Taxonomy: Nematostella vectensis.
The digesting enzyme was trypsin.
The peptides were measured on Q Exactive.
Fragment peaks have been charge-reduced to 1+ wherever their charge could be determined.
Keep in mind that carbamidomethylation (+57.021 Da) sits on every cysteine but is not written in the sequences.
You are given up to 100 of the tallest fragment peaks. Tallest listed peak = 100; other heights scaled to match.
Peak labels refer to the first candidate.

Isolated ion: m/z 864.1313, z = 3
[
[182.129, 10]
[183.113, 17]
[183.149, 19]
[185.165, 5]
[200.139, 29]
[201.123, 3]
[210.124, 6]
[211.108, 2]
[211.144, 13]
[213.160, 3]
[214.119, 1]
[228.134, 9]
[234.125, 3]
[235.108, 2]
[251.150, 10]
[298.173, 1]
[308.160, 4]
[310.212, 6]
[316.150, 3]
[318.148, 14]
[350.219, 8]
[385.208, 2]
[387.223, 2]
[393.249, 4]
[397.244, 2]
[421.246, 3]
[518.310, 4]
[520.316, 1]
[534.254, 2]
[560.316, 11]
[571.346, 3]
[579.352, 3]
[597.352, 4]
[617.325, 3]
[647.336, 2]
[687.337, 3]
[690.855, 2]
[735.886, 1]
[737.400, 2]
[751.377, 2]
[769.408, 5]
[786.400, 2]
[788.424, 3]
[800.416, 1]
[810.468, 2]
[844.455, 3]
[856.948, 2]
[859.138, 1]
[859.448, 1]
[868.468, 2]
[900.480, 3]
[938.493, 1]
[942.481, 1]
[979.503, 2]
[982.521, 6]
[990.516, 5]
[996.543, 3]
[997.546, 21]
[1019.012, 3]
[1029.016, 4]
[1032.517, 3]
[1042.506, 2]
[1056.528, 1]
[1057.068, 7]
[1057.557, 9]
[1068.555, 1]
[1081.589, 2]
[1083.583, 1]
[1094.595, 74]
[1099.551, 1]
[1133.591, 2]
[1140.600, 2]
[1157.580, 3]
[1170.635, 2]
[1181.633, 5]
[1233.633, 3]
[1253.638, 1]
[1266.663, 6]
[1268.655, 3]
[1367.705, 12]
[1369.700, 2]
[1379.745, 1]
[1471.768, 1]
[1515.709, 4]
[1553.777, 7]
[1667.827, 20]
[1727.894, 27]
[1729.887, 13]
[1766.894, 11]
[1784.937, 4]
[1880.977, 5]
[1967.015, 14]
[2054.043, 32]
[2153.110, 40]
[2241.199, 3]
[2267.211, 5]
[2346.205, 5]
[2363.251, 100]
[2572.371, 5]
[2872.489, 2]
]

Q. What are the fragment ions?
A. [(560.316, "y5"), (900.480, "y8"), (997.546, "y9"), (1094.595, "y10"), (1181.633, "y11"), (1367.705, "y12"), (1553.777, "y13"), (1667.827, "y14"), (1766.894, "y15"), (1967.015, "y17"), (2054.043, "y18"), (2153.110, "y19"), (1133.591, "y20++"), (2363.251, "y21"), (788.424, "y21+++"), (228.134, "b2"), (1019.012, "y18-NH3++"), (1068.555, "y19-NH3++"), (2346.205, "y21-NH3"), (210.124, "b2-H2O"), (211.108, "b2-NH3"), (308.160, "b3-NH3"), (421.246, "b4-NH3"), (520.316, "b5-NH3"), (200.139, "a2"), (183.113, "int(SL-H2O)"), (183.149, "int(PI-CO)"), (185.165, "int(IV-CO)"), (201.123, "int(SL)"), (211.144, "int(PI)"), (213.160, "int(IV)"), (214.119, "int(VN)"), (310.212, "int(VPI)"), (316.150, "int(DSI)"), (387.223, "int(IVSS)"), (397.244, "int(PIVS)")]

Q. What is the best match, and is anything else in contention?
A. QVPIVSSLVNWWSPPPKDSIQGR
Est. probability: 99%
Other contenders: nothing close